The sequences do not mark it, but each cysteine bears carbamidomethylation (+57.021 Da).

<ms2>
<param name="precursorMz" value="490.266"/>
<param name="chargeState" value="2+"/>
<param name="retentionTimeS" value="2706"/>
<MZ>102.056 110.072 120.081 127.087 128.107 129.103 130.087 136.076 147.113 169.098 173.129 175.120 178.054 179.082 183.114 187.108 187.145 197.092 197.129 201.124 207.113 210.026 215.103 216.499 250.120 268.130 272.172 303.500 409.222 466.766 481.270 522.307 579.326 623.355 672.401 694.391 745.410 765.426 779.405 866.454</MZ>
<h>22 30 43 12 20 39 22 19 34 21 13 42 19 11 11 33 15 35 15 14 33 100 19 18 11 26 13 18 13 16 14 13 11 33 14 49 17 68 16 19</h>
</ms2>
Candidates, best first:
1) [Acetyl]-ATAATLFSR [0.80]
Fragment annotation: 120.081 [imm F] | 175.120 [y_1] | 187.108 [a_2] | 197.092 [b_2-H2O] | 215.103 [b_2] | 268.130 [b_3-H2O] | 409.222 [y_3] | 522.307 [y_4] | 623.355 [y_5] | 694.391 [y_6] | 765.426 [y_7]

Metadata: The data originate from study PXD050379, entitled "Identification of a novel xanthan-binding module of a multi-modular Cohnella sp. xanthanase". Sample origin: Cohnella sp. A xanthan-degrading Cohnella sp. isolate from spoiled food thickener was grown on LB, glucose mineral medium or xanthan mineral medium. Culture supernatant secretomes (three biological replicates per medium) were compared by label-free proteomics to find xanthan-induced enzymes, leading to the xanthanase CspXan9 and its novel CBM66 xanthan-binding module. Recorded for this sample: strain: 56 VKM B-36720; genome: JAZDQE000000000; material: culture supernatant (secretome); extract: in-gel tryptic digest. The protease used was trypsin. Measured on Q Exactive HF (HCD).